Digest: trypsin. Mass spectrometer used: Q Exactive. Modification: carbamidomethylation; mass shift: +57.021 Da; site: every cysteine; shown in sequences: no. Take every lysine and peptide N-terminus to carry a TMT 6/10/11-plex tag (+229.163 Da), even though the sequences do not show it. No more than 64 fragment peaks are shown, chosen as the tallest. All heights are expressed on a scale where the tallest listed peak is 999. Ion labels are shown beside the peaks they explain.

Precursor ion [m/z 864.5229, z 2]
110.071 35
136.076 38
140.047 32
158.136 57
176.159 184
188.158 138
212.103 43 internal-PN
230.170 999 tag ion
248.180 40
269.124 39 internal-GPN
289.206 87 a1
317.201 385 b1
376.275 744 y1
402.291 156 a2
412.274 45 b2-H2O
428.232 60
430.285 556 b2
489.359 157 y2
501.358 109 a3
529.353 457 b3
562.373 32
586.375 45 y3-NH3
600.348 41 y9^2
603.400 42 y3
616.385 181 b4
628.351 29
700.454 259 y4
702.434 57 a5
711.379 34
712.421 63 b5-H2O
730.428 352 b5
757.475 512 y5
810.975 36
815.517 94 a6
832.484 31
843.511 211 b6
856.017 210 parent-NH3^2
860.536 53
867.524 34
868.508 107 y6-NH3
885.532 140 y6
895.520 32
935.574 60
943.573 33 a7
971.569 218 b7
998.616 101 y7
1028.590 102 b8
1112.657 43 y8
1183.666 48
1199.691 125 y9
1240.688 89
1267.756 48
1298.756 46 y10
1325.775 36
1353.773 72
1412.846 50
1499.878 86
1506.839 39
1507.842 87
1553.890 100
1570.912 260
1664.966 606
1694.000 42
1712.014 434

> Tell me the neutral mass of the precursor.
1727.031 Da, obtained as 2 × (m/z − 1.00728).

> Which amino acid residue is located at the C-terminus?
Lysine, symbol K.

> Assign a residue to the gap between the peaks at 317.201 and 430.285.
The step is 113.084; leucine or isoleucine (L/I) has residue mass 113.084 and matches it.

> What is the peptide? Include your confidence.
SLVSNLQGPNIK
Confidence: high, 99%

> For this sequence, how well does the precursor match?
Theory gives m/z 864.5246; the error is then -2.0 ppm.

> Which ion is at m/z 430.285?
m/z 430.285, ion b2, the first 2 residues (SL), charge 1+.

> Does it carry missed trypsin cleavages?
The peptide contains none.